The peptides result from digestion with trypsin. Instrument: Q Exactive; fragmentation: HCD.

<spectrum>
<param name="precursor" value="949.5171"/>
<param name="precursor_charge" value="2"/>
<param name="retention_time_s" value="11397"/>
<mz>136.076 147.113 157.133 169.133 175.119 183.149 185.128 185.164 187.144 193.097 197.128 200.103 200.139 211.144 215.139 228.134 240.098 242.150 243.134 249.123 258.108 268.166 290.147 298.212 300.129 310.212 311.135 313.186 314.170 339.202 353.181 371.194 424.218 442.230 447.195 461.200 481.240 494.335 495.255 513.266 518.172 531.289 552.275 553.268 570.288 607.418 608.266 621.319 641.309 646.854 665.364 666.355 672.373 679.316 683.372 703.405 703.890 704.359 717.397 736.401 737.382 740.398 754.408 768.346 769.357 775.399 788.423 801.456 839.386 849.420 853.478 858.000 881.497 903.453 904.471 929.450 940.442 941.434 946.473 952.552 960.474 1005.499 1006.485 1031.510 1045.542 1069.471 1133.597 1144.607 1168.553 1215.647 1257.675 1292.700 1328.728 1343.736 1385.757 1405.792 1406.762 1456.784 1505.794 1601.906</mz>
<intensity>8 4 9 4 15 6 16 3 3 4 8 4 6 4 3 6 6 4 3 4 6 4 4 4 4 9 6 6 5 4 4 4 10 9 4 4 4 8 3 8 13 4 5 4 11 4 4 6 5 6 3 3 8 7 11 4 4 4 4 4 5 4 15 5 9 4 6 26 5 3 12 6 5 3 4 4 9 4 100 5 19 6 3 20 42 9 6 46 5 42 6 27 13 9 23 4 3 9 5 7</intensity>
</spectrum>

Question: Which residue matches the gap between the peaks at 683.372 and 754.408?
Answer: Taking the difference yields 71.036, in agreement with alanine (A), residue mass 71.037.

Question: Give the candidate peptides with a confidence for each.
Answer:
#1 ALEQAGLAVVPGLAFGNDR (confidence 90%)

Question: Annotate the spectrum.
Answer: a2 (157.133); internal VP-CO (169.133); y1 (175.119); b2 (185.128); internal VP (197.128); internal QA (200.103); internal LE-CO (215.139); internal EQ-H2O (240.098); internal AGL (242.150); internal LE (243.134); internal EQ (258.108); internal PGL (268.166); y2 (290.147); internal AGLA (313.186); b3 (314.170); internal PGLA (339.202); internal LEQ-H2O (353.181); internal LEQ (371.194); b4-H2O (424.218); b4 (442.230); b5-H2O (495.255); b5 (513.266); b6-H2O (552.275); b6 (570.288); b7-H2O (665.364); y6 (679.316); b7 (683.372); b8-H2O (736.401); b8-NH3 (737.382); b8 (754.408); y8 (849.420); b9 (853.478); y9-NH3 (929.450); y9 (946.473); b10 (952.552); y10 (1045.542); y11 (1144.607); y12 (1215.647); y13 (1328.728); y14 (1385.757); y15 (1456.784)

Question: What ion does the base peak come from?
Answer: m/z 946.473 is assigned as y9, that is, the last 9 residues (PGLAFGNDR), charge 1+.

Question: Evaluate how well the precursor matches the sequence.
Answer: The theoretical m/z is 949.5102, which gives an error of +7.3 ppm.

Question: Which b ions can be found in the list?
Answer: b2, b3, b4, b5, b6, b7, b8, b9 and b10.

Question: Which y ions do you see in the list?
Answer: y1, y2, y6, y8, y9, y10, y11, y12, y13, y14 and y15.